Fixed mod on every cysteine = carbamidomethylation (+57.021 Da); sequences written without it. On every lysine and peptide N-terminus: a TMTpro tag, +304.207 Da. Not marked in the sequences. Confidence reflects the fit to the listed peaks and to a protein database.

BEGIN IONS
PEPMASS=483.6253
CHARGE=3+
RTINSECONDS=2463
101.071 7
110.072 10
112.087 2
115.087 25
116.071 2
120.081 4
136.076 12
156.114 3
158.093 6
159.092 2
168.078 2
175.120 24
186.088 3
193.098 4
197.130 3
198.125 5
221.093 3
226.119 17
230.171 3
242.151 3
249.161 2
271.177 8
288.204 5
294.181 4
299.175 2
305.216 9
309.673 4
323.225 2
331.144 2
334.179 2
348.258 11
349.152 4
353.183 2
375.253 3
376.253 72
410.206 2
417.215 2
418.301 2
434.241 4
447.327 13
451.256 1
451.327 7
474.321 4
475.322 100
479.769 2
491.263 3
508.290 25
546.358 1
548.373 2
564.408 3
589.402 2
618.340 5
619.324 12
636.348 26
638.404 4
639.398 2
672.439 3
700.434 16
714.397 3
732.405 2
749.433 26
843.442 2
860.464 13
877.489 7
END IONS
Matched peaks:
175.12,y1
288.20,y2
508.29,y4
636.35,y5
749.43,y6
877.49,y7
376.25,b1
475.32,b2
700.43,b4
158.09,y1-NH3
271.18,y2-NH3
434.24,y3-NH3
491.26,y4-NH3
619.32,y5-NH3
732.41,y6-NH3
860.46,y7-NH3
348.26,a1
447.33,a2
672.44,a4
186.09,int(QG)
193.10,int(GY-CO)
197.13,int(VP)
198.13,int(PQ-CO)
221.09,int(GY)
226.12,int(PQ)
242.15,int(QL)
299.18,int(LQG)
334.18,int(GYL)
349.15,int(QGY)
101.07,immonium Q
112.09,immonium R-NH3
136.08,immonium Y
305.22,tag ion
Candidates, best first:
1. AVPQLQGYLR (confidence 0.99)
Calculated monoisotopic mass: 1447.8472 Da
Precursor mass error: +4.7 ppm
Matched intensity: 80%
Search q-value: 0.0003
Protein match: Large ribosomal subunit protein eL6 (Rpl6, P47911)
Residues: 271-280
Residues the ladder does not order: G7-Y8

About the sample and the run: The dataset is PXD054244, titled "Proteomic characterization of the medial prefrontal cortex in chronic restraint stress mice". Sample origin: Mus musculus. Sample details: material: medial prefrontal cortex. The protein sample was treated with trypsin for digestion. Which instrument? Orbitrap Fusion Lumos.